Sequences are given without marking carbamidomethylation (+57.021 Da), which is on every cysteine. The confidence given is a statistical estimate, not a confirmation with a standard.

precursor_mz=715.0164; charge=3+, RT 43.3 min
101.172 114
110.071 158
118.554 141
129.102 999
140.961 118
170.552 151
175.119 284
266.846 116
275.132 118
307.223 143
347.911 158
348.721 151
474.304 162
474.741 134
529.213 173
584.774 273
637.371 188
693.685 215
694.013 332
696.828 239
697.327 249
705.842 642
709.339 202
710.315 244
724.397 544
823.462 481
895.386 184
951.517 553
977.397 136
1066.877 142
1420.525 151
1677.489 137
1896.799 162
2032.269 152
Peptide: KM[Oxidation]NEVDDESKQVSYTVVR
Probability: 0.90
Modifications: oxidation on M2; Calculated monoisotopic mass: 2142.0263 Da; Share of listed intensity explained: 40%; Bond coverage: 7 of 17; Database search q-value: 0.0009; Neutral mass: 2142.027 Da; Order not shown by the fragments: K1-E8, S9-K10, T15-V17
Explained peaks: 175.12 is y1, 474.30 is y4, 637.37 is y5, 724.40 is y6, 823.46 is y7, 951.52 is y8, 977.40 is b8, 710.32 is b12++, 693.69 is precursor-CH4SO+++, 709.34 is precursor-NH3+++, 694.01 is precursor-CH4SO+++ isotope

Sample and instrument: The sample analysed here came from Marchantia polymorpha. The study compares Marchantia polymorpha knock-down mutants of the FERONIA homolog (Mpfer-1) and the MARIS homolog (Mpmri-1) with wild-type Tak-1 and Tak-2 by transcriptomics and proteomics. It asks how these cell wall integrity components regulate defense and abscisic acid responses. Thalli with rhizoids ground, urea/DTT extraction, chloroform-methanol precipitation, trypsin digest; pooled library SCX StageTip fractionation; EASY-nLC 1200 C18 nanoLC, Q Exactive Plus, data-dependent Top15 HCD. The sample: run type: fraction series; material: thallus with rhizoids; pooled conditions: Tak-1, Tak-2, Mpfer-1, Mpmri-1; extract: strong cation exchange fractionation; fraction: SCX fraction 7. The sample was digested using trypsin. The spectra come from Q Exactive Plus, and fragmentation was by HCD.